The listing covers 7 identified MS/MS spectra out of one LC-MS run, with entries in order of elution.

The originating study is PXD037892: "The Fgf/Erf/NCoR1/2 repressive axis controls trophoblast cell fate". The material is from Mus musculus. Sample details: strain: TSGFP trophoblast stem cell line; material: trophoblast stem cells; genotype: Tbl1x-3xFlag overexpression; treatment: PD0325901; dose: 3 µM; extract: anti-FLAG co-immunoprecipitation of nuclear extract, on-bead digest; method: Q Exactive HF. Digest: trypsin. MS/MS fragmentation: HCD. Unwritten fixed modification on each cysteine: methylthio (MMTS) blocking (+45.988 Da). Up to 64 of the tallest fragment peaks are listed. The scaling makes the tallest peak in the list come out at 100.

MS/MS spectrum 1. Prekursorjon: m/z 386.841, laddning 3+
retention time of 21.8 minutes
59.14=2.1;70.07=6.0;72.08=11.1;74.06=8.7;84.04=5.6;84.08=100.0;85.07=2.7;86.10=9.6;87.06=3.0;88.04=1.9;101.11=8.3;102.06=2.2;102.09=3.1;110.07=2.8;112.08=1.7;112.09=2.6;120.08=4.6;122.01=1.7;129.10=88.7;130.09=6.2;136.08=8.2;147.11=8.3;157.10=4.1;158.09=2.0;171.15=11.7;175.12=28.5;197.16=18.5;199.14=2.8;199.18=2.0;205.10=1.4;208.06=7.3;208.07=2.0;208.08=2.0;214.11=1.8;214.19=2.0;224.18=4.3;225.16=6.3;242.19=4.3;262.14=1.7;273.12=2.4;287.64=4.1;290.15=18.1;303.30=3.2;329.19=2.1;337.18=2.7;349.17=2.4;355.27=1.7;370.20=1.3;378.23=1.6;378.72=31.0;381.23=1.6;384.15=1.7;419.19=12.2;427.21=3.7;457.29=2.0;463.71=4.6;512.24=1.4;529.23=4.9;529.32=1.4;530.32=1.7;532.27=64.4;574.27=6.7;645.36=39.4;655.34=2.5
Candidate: TMREEYSDK
Estimated confidence: 90%
Mods: none; Share of listed intensity explained: 42%; Cleavages seen: 6 of 8; Taxon: Mus musculus
Peak annotations: 147.11 y1 +K, 74.06 y1++, 262.14 y2 +D, 349.17 y3 +S, 512.24 y4 +Y, 463.71 y7++ +REE, 529.23 y8++ +M, 129.10 y1-H2O, 130.09 y1-NH3, 205.10 a2, 84.04 imm. E-H2O, 84.08 imm. K-NH3, 88.04 imm. D, 101.11 imm. K, 102.06 imm. E, 112.09 imm. R-NH3, 136.08 imm. Y

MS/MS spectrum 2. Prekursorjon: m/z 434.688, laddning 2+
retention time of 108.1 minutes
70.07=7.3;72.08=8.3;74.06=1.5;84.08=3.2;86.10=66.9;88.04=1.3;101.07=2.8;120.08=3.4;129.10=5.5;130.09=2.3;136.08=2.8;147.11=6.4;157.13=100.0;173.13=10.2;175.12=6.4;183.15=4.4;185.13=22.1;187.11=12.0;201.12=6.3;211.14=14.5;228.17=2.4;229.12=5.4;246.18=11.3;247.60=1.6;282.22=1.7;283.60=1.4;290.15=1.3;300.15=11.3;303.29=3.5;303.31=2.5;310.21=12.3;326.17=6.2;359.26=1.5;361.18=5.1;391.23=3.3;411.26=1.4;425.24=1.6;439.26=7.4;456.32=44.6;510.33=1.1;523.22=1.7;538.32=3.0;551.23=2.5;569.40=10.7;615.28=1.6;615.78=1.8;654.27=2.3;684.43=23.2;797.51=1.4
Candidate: DVNCPFK
Estimated confidence: 85%
Other contenders: something else (prob. 15%)
Mods: only the fixed ones; Share of listed intensity explained: 12%; Cleavages seen: 3 of 6; Taxon: Mus musculus
Peak annotations: 147.11 y1 +K, 391.23 y3 +PF, 654.27 y5 +NC, 129.10 y1-H2O, 130.09 y1-NH3, 88.04 a1, 187.11 a2, 70.07 imm. P, 72.08 imm. V, 84.08 imm. K-NH3, 120.08 imm. F
Looks chimeric with: ALDIPLVK (2+), giving 185.13 b2, 246.18 y2, 300.15 b3, 359.26 y3, 456.32 y4, 569.40 y5, 684.43 y6, 797.51 y7

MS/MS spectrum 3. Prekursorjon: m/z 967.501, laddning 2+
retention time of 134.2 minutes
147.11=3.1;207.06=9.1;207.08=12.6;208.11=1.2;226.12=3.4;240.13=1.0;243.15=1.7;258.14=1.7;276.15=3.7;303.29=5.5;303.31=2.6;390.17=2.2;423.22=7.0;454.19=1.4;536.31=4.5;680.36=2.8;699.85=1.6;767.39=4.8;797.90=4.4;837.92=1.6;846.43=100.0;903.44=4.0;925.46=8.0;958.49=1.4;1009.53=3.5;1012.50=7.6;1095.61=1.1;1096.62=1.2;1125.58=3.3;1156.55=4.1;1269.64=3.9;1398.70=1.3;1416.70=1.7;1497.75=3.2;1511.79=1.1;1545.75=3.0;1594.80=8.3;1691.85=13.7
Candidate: KNPPSGDLLSPYELFEK
Estimated confidence: 99%
Mods: none; Share of listed intensity explained: 79%; Cleavages seen: 12 of 16; Taxon: Mus musculus
Peak annotations: 147.11 y1 +K, 276.15 y2 +E, 423.22 y3 +F, 536.31 y4 +L, 925.46 y7 +PYE, 1012.50 y8 +S, 1125.58 y9 +L, 1497.75 y13, 1594.80 y14 +P, 797.90 y14++, 1691.85 y15 +P, 846.43 y15++, 903.44 y16++ +N, 243.15 b2 +KN, 1009.53 b10, 1269.64 b12 +PY, 1398.70 b13 +E, 699.85 b13++, 1511.79 b14 +L, 258.14 y2-H2O, 837.92 y15-NH3++, 226.12 b2-NH3, 958.49 p-H2O++, 390.17 internal PYE, 454.19 internal PPSGD

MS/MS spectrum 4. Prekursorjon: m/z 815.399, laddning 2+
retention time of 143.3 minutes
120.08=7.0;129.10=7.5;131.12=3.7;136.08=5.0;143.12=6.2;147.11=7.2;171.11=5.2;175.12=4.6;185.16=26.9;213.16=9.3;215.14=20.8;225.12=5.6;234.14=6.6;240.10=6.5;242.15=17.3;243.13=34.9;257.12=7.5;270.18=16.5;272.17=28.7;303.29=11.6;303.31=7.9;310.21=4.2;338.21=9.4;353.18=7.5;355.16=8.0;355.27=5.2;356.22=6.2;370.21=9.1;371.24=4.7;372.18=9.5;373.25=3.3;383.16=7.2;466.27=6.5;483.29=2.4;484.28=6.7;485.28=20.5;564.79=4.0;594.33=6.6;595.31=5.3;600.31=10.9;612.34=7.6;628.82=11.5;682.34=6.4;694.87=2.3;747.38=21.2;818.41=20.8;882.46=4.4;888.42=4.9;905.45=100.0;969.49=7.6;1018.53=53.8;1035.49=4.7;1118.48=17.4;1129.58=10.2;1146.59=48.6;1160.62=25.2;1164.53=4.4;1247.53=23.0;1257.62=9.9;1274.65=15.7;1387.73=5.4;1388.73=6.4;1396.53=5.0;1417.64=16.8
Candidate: VIGIECSSISDYAVK
Estimated confidence: 99%
Mods: only the fixed ones; Share of listed intensity explained: 19%; Cleavages seen: 9 of 14; Taxon: Mus musculus
Peak annotations: 147.11 y1 +K, 595.31 y5, 682.34 y6 +S, 882.46 y8 +SI, 969.49 y9 +S, 1118.48 y10 +C, 1247.53 y11 +E, 1417.64 y13 +GI, 213.16 b2 +VI, 270.18 b3 +G, 1035.49 b10, 129.10 y1-H2O, 185.16 a2, 136.08 imm. Y
Looks chimeric with: ELLQQISAFDNVPR (2+), giving 175.12 y1, 243.13 b2, 272.17 y2, 356.22 b3, 371.24 y3, 484.28 b4, 485.28 y4, 600.31 y5, 612.34 b5, 747.38 y6, 818.41 y7, 905.45 y8, 1018.53 y9, 1146.59 y10, 1274.65 y11, 1387.73 y12

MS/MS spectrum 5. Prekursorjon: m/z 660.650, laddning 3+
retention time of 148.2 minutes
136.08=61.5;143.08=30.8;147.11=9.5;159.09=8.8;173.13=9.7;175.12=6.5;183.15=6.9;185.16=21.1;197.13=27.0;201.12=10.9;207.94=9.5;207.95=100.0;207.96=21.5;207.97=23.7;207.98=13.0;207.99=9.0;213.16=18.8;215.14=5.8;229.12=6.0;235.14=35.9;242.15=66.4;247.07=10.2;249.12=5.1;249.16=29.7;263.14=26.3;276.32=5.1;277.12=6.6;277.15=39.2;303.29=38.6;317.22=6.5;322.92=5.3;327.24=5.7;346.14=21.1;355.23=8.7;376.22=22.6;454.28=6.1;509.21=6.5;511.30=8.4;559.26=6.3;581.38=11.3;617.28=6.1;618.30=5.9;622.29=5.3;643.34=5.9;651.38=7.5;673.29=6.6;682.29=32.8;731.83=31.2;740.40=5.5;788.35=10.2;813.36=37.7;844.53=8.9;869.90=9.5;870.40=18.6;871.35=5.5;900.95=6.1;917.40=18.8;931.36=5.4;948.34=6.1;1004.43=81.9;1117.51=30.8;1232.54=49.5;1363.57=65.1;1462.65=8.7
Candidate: AAVLYVMDLSEQCGHGLK
Estimated confidence: 99%
Mods: only the fixed ones; Share of listed intensity explained: 70%; Cleavages seen: 14 of 17; Taxon: Mus musculus
Peak annotations: 147.11 y1 +K, 317.22 y3 +GL, 454.28 y4 +H, 511.30 y5 +G, 788.35 y7 +QC, 917.40 y8 +E, 1004.43 y9 +S, 1117.51 y10 +L, 559.26 y10++, 1232.54 y11 +D, 1363.57 y12 +M, 682.29 y12++, 1462.65 y13 +V, 731.83 y13++, 813.36 y14++ +Y, 869.90 y15++ +L, 143.08 b2 +AA, 242.15 b3 +V, 355.23 b4 +L, 673.29 y12-H2O++, 327.24 a4, 173.13 internal LS-CO, 185.16 internal VL-CO, 201.12 internal LS, 213.16 internal VL, 229.12 internal DL, 235.14 internal YV-CO, 247.07 internal MD, 249.16 internal LY-CO, 263.14 internal YV, 277.15 internal LY, 346.14 internal VMD, 376.22 internal VLY, 509.21 internal YVMD, 136.08 imm. Y, 870.40 y15++ isotope

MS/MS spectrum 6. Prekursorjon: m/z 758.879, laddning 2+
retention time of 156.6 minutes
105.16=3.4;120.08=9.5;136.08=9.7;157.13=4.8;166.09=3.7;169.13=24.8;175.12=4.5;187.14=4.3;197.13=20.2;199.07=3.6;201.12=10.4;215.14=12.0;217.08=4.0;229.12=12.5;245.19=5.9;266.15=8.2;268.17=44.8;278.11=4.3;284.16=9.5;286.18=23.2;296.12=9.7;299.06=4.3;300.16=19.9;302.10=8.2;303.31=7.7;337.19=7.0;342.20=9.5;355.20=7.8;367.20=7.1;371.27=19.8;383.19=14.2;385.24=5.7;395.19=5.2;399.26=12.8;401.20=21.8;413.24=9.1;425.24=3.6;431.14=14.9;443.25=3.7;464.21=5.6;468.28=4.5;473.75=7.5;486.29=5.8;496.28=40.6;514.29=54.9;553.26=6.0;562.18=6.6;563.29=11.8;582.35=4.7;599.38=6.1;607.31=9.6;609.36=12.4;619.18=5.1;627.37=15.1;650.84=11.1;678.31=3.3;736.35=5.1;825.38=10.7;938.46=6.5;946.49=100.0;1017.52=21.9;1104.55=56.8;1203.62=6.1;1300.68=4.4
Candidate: ESPVSAPLEGLICR
Estimated confidence: 99%
Mods: only the fixed ones; Share of listed intensity explained: 37%; Cleavages seen: 8 of 13; Taxon: Mus musculus
Peak annotations: 175.12 y1 +R, 607.31 y5, 736.35 y6 +E, 946.49 y8 +PL, 473.75 y8++, 1017.52 y9 +A, 1104.55 y10 +S, 1203.62 y11 +V, 1300.68 y12 +P, 650.84 y12++, 217.08 b2 +ES, 199.07 b2-H2O, 296.12 b3-H2O, 395.19 b4-H2O, 553.26 b6-H2O, 266.15 internal SPV-H2O, 284.16 internal SPV, 300.16 internal LEG, 355.20 internal PVSA, 413.24 internal LEGL

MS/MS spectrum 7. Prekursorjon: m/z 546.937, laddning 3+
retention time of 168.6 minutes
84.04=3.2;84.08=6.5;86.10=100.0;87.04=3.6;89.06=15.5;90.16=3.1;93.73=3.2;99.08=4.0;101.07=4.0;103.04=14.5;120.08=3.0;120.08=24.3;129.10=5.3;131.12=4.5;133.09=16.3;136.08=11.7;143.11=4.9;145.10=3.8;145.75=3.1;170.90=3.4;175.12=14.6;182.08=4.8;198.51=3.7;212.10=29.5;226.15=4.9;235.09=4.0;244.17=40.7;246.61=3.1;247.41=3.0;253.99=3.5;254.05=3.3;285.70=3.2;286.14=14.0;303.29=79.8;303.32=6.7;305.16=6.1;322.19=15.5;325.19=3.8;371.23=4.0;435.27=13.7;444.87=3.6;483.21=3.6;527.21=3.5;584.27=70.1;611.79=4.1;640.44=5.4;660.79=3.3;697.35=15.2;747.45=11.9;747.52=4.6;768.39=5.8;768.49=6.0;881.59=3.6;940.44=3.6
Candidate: ADVIQATGDAICIFR
Estimated confidence: 99%
Mods: only the fixed ones; Share of listed intensity explained: 46%; Cleavages seen: 8 of 14; Taxon: Mus musculus
Peak annotations: 175.12 y1 +R, 322.19 y2 +F, 435.27 y3 +I, 584.27 y4 +C, 697.35 y5 +I, 768.39 y6 +A, 940.44 y8 +GD, 286.14 b3 +ADV, 305.16 y2-NH3, 611.79 y11-H2O++, 84.04 imm. Q-NH3, 86.10 imm. L/I, 101.07 imm. Q, 120.08 imm. F